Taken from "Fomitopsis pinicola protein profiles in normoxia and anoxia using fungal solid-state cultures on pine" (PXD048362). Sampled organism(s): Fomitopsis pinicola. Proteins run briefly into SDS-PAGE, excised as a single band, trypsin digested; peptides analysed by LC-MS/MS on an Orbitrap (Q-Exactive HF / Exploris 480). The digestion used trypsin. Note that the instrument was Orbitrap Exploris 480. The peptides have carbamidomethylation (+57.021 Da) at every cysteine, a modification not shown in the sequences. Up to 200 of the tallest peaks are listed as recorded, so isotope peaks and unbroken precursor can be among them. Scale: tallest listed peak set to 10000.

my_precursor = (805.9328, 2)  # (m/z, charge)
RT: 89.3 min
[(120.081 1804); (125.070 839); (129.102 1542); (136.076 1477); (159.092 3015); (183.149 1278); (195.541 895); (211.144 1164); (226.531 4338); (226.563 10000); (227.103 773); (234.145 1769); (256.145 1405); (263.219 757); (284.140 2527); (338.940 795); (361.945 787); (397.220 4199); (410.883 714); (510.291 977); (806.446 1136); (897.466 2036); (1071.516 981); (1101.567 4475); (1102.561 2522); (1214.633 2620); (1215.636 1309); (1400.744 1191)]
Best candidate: IPWLGFGTGTALYSK
Reliability: 90%
Alternatives: -
Modified residues: none
Chemical formula: C78H115N17O20
Monoisotopic mass: 1609.8504 Da
Share of listed intensity explained: 53%
Backbone bonds with an ion: 5 of 14
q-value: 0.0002
Order not shown by the fragments: I1-P2, L4-F6, G7-A11, L12-Y13, S14-K15
Labelled peaks: 234.145 -> y2 | 510.291 -> y4 | 897.466 -> y9 | 211.144 -> b2 | 397.220 -> b3 | 1101.567 -> b11 | 129.102 -> y1-H2O | 183.149 -> a2 | 256.145 -> int(PW-CO) | 284.140 -> int(PW) | 120.081 -> imm. F | 136.076 -> imm. Y | 159.092 -> imm. W | 1102.561 -> b11 13C